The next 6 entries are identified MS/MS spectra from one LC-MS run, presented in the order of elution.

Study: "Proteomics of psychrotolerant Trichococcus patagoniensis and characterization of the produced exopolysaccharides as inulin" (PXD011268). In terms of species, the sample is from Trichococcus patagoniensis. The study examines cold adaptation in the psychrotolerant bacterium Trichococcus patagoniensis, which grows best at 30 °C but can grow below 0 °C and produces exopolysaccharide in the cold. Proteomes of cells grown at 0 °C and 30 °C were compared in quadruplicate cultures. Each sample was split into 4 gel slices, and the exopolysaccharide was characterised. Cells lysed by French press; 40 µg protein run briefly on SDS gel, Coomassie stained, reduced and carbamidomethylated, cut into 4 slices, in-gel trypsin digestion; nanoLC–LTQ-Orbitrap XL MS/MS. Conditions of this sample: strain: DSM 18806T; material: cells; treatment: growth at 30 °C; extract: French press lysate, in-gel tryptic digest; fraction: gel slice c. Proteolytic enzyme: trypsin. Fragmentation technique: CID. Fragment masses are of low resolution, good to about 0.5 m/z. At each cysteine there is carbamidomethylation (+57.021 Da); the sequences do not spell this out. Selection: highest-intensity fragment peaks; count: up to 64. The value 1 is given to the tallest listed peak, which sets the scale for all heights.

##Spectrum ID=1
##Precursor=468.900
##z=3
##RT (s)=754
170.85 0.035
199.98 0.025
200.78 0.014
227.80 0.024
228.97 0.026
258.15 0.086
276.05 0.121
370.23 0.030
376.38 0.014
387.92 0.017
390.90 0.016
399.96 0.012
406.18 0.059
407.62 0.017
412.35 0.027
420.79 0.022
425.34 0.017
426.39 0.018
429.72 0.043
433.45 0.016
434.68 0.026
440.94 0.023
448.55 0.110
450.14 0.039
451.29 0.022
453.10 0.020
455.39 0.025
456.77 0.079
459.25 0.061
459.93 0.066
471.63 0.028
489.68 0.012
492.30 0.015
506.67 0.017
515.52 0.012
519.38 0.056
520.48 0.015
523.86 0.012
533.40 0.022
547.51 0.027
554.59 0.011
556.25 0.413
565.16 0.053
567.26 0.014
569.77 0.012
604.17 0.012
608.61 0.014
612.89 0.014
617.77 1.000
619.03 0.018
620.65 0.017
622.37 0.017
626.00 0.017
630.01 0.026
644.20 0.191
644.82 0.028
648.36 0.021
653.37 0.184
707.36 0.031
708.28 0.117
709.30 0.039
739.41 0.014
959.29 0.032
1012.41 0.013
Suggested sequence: VATEKDLEQDEK - near certain
Mods: none
Bonds covered: 5 of 11
Matched peaks: y(2) +EK (276.05); y(5) +EQD (648.36); y(10)^2+ (617.77); y(11)^2+ +A (653.37); b(2) +VA (170.85); b(6) (644.20); b(10)^2+ (565.16); y(2)-H2O (258.15); b(7)-H2O^2+ (370.23); b(8)-H2O^2+ (434.68); b(10)-H2O^2+ (556.25)

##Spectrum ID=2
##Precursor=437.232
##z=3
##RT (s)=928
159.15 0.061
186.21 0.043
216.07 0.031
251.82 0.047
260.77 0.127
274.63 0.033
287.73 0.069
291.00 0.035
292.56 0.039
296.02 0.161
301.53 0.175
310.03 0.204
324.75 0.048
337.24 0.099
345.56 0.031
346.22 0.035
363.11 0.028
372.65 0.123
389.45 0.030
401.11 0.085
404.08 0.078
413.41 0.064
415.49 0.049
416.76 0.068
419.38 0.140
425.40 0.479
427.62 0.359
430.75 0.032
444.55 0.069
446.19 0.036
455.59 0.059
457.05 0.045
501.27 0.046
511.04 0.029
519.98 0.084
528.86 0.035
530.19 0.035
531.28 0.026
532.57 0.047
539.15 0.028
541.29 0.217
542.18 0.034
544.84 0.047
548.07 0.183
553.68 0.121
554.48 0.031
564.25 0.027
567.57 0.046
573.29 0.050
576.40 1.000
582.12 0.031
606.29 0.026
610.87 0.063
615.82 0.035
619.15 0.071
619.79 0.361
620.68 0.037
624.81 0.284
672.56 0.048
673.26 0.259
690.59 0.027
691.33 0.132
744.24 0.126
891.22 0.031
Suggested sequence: GKSQFAGTEISGK - near certain
Mods: none
Bonds covered: 5 of 12
Matched peaks: y(3) +SGK (291.00); y(4) +I (404.08); y(7) +GTE (691.33); y(7)^2+ (346.22); b(4) (401.11); b(5) +F (548.07); b(6) +A (619.15); b(6)^2+ (310.03); y(7)-H2O (673.26); y(7)-H2O^2+ (337.24); y(8)-H2O (744.24); y(8)-H2O^2+ (372.65); b(5)-H2O (530.19); b(6)-NH3^2+ or b(6)-H2O^2+ (301.53); b(11)^2+ or y(11)-H2O^2+ (553.68)

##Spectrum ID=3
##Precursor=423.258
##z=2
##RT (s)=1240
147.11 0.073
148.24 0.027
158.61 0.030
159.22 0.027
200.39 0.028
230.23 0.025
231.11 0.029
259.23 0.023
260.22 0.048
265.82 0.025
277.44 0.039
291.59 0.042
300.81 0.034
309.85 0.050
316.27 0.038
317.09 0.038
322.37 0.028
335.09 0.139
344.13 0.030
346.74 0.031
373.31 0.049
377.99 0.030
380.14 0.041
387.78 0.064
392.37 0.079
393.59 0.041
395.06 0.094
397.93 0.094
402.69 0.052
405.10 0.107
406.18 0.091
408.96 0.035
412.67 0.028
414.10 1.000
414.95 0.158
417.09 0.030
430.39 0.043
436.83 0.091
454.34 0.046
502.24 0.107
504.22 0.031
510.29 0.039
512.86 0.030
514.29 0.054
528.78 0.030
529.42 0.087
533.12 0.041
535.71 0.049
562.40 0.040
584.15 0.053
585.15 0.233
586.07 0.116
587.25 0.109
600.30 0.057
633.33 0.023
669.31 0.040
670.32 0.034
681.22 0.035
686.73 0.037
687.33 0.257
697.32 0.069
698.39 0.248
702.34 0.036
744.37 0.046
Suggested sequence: TGSAVGLIK - near certain
Mods: none
Bonds covered: 8 of 8
Matched peaks: y(1) +K (147.11); y(2) +I (260.22); y(3) +L (373.31); y(4) +G (430.39); y(5) +V (529.42); y(6) +A (600.30); y(7) +S (687.33); y(8) +G (744.37); precursor-H2O^2+ (414.10)

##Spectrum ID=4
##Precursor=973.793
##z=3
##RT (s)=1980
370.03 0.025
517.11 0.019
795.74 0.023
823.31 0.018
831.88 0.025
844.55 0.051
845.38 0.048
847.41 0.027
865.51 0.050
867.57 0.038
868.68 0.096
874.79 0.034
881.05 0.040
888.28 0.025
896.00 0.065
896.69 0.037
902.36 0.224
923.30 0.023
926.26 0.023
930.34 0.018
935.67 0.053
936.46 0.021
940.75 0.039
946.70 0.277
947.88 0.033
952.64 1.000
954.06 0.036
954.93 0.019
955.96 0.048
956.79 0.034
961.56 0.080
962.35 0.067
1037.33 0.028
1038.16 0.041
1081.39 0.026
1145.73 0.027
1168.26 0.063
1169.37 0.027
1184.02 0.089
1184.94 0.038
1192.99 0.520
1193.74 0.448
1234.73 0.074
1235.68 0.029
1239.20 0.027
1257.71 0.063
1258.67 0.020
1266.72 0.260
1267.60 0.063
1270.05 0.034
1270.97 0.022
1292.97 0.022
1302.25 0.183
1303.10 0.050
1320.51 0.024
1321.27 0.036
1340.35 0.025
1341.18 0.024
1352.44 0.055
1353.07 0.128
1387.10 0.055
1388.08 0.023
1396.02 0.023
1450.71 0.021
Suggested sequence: NTTAM(ox)PTITKDLFETASESSMQDKEK - near certain
Mods: oxidation on M5
Bonds covered: 6 of 25
Matched peaks: y(8) (952.64); y(21)^2+ (1192.99); y(22)^2+ +M(ox) (1266.72); y(23)^2+ +A (1302.25); y(23)^3+ (868.68); y(24)^2+ +T (1353.07); y(24)^3+ (902.36); b(13) (1450.71); y(7)-H2O (847.41); y(21)-H2O^2+ (1184.02)

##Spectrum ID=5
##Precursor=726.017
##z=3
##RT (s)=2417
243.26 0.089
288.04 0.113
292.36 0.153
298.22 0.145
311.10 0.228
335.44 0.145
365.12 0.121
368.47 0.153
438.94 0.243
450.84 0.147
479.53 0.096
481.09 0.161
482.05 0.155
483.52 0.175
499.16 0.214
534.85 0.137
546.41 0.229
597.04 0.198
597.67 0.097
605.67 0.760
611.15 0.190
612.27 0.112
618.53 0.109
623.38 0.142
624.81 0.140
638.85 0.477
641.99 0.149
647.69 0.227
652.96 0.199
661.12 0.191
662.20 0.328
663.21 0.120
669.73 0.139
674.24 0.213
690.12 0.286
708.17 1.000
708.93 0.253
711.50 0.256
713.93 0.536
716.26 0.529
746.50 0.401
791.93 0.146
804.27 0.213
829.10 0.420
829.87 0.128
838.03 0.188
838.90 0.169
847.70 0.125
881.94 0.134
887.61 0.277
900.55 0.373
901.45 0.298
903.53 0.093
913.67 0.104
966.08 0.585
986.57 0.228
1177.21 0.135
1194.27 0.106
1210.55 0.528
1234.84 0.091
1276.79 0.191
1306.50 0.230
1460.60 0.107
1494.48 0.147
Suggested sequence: TAEM(ox)FEIQPNVALM(ox)SFSTK - very likely
Mods: oxidation on M4 and oxidation on M14
Bonds covered: 7 of 18
Matched peaks: y(6) (716.26); y(7) +L (829.10); y(8) +A (900.55); y(8)^2+ (450.84); y(11) +PNV (1210.55); y(11)^2+ (605.67); y(12)^2+ +Q (669.73); b(8) (966.08); b(11)^2+ +PNV (638.85); b(12)^2+ +A (674.24); b(13) +L (1460.60); b(14)^2+ +M(ox) (804.27); b(15)^2+ +S (847.70)

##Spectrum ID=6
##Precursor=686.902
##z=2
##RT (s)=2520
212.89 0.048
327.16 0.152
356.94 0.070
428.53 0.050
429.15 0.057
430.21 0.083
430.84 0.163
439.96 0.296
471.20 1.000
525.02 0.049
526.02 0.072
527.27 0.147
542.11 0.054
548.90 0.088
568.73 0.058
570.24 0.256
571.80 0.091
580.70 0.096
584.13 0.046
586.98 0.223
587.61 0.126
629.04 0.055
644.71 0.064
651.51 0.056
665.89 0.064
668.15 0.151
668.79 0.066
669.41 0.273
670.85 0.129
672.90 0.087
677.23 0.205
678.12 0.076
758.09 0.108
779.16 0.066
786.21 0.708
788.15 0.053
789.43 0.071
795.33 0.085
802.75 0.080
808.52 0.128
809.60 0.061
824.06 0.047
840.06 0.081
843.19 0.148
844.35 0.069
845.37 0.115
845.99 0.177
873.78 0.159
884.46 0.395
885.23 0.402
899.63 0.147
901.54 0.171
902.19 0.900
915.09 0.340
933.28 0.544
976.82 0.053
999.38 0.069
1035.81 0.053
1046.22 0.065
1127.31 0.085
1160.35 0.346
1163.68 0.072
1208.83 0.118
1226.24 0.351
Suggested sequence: VINLFTDVPQVK - near certain
Mods: none
Bonds covered: 8 of 11
Matched peaks: y(4) (471.20); y(7) +TDV (786.21); y(8) +F (933.28); y(9) +L (1046.22); y(10) +N (1160.35); y(10)^2+ (580.70); b(2) +VI (212.89); b(3) +N (327.16); b(4) +L (439.96); b(5) +F (586.98); b(8) +TDV (902.19); b(9) +P (999.38); b(10) +Q (1127.31); b(11) +V (1226.24); y(3)-NH3 (356.94); y(6)-NH3 (668.15); y(10)-H2O^2+ (571.80); b(8)-NH3 (885.23); y(5) or b(5)-NH3 (570.24)